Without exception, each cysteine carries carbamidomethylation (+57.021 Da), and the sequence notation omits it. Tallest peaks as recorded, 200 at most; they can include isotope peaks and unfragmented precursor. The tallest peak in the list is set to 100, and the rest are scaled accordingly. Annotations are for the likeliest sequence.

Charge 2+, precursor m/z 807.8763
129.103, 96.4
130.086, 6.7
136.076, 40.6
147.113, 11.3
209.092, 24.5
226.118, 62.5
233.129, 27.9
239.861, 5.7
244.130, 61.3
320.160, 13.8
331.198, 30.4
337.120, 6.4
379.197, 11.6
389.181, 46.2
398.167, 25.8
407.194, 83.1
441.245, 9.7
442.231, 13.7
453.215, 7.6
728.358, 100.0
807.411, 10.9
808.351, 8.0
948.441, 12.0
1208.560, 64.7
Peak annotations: y1-18 (129.103) | y1-17 (130.086) | Imm-Y (136.076) | y1 (147.113) | b2-18 (226.118) | b2 (244.130) | y3 (331.198) | a3 (379.197) | b3-18 (389.181) | int(PGDQ) (398.167) | b3 (407.194) | y4-18 (441.245) | y4-17 (442.231) | y7 (728.358) | y9 (948.441) | y11 (1208.560)
Rank 1: DKYPYGYPGDQPSK (confidence 90%)
Mods: none; Formula: C74H103N17O24; Calculated mass: 1613.7362 Da; Mass error: +1.2 ppm; From protein: Uncharacterized protein (SMACR_01839, A0A8S9A0M4); Protein's organism: Sordaria macrospora

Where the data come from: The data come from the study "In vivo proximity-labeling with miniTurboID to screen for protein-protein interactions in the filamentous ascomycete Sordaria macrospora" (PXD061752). Species: Sordaria macrospora. The protease here was trypsin. The spectra were recorded on Q Exactive HF. Charge deconvolution was applied to those fragments whose charge was readable.